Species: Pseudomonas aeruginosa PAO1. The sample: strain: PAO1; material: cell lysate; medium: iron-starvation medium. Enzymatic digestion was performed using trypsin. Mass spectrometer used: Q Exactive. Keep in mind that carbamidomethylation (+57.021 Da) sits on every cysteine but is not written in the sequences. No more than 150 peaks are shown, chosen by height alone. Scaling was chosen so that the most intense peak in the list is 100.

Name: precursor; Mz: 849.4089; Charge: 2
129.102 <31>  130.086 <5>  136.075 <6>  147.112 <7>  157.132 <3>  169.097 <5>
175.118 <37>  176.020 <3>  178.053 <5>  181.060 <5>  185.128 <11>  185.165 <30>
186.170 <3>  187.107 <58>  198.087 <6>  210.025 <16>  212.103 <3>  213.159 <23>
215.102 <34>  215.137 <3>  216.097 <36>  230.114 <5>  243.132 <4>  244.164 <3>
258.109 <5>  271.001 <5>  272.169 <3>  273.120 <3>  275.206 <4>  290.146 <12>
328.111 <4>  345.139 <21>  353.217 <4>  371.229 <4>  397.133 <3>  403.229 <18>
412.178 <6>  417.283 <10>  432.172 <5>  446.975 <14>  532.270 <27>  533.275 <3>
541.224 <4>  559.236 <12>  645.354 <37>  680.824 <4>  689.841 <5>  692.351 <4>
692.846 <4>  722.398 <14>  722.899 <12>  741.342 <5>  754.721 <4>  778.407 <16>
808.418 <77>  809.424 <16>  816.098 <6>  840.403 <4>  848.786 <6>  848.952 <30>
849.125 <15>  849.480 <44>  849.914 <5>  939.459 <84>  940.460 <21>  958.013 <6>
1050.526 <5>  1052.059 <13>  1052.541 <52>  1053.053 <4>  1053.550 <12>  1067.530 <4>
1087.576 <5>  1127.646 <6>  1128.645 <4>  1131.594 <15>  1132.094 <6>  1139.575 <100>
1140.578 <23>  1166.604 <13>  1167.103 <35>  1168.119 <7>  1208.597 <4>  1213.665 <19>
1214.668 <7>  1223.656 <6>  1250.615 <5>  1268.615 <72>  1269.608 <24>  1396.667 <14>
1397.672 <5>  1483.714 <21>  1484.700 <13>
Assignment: DVSQESLMYLEIDR (near certain, 99%)
Mods: none; Chemical formula: C72H116N18O27S; Monoisotopic mass: 1696.7978 Da; Error: +3.2 ppm; Share of listed intensity explained: 62%; Bonds covered: 12 of 13; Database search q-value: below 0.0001; Neutral mass: 1696.803 Da; Order taken from the database: D1-V2
Assignments: y1 (175.12); y2 (290.15); y3 (403.23); y4 (532.27); y5 (645.35); y6 (808.42); y7 (939.46); y8 (1052.54); y9 (1139.58); y10 (1268.62); y11 (1396.67); y12 (1483.71); b2 (215.10); b5 (559.24); y2-NH3 (273.12); y10-H2O (1250.62); y11-H2O++ (689.84); b4-H2O (412.18); b5-H2O (541.22); b7-H2O (741.34); a2 (187.11); precursor-H2O++ (840.40); internal SQ-H2O (198.09); internal LE-CO (215.14); internal SQ (216.10); internal QE-CO (230.11); internal LE (243.13); internal QE (258.11); internal SQE (345.14); internal SQES (432.17); imm(Y) (136.08); y4 isotope (533.28); y6 isotope (809.42); y7 isotope (940.46); y8 isotope (1053.55); y9 isotope (1140.58); y10 isotope (1269.61); y11 isotope (1397.67)